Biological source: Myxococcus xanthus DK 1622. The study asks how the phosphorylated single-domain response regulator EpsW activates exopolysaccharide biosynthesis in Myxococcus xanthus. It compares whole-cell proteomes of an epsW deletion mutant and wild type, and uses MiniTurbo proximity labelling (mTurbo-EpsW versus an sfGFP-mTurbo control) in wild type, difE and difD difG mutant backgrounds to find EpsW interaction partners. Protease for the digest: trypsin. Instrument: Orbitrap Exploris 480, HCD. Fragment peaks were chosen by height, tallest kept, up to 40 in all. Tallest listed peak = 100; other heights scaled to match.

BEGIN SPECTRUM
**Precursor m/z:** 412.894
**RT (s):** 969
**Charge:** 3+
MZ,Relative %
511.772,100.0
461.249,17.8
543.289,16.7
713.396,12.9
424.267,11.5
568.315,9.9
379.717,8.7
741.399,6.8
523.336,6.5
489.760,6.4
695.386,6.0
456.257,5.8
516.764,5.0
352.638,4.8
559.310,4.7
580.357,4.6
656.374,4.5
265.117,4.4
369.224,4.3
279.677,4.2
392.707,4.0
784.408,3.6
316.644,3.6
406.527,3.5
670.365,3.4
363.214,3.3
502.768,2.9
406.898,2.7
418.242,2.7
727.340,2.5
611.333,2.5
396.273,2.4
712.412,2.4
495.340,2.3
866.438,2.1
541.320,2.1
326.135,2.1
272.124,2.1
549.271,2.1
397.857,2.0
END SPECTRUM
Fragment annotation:
* 279.68 = y4^2
* 379.72 = y6^2 +AE
* 461.25 = y7^2 +Y
* 511.77 = y8^2 +T
* 568.32 = y9^2 +L
* 541.32 = y4-17
* 670.37 = y5-17
* 741.40 = y6-17
* 502.77 = y8-18^2
* 559.31 = y9-18^2
* 265.12 = int TY
Candidate: TLTYAELNRR
Assignment confidence: 0.99
Molecular formula: C53H89N17O17; Bond coverage: 5 of 9; Protein match: Non-ribosomal peptide synthase MxaA (MXAN_4525, Q1D3T0); Residues: 561-570; Organism: Myxococcus xanthus; Precursor neutral mass: 1235.660 Da
Likely interfering peptide: LGLSSPPR [z=2] - y3 369.22, y4 456.26, y5 543.29, y6 656.37, y7 713.40